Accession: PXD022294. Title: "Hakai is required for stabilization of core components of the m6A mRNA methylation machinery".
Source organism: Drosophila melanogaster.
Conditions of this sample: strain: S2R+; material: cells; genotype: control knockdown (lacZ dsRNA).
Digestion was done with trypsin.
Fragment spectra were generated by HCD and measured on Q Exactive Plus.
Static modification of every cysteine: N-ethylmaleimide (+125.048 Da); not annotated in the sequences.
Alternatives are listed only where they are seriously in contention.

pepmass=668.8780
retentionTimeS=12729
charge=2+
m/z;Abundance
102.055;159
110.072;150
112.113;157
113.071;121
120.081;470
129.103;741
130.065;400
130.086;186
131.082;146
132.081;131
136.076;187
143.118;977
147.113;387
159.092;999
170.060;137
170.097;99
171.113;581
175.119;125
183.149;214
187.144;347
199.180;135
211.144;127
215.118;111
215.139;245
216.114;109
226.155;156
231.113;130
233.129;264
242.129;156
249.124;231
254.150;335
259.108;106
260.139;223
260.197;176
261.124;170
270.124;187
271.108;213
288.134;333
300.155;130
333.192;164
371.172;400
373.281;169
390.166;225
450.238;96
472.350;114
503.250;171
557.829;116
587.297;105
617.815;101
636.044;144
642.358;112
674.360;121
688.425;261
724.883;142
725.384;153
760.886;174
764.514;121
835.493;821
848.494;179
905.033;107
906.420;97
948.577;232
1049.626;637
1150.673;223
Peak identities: y_1 +K (147.113) | y_2 +L (260.197) | y_3 +L (373.281) | y_4 +V (472.350) | y_6 +TD (688.425) | y_7 +F (835.493) | y_8 +I (948.577) | y_9 +T (1049.626) | y_10 +T (1150.673) | b_2 +WT (288.134) | y_1-H2O (129.103) | y_1-NH3 (130.086) | b_2-H2O (270.124) | b_3-H2O (371.172) | a_2 (260.139) | imm. F (120.081) | imm. W (159.092)
Interpretation: WTTIFTDVLLK - 0.99
Modifications: none
Bonds covered: 9 of 10
Residues whose order the peaks leave open: T6-D7